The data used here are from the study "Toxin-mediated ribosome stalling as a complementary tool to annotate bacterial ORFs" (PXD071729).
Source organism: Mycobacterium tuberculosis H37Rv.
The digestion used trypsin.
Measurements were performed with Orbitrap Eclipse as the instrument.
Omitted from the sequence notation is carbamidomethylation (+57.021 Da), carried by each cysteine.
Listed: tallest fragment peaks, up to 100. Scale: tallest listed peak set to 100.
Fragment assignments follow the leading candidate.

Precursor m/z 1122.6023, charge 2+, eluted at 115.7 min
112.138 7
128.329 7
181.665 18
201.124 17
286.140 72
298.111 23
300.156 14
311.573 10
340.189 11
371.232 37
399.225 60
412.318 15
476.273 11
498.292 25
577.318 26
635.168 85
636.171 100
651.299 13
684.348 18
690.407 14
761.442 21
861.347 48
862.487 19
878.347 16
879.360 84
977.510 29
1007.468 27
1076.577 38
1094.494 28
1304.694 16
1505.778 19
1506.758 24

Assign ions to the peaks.
y4 476.273
y5 577.318
y6 690.407
y7 761.442
y8 862.487
y9 977.510
y10 1076.577
y12 1304.694
y14 1505.778
b3 286.140
b4 399.225
b5 498.292
a4 371.232
internal ADL 300.156

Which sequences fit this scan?
VADLVQLNSEVVDTALTTIDK - confident, 99%

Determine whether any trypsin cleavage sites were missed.
No.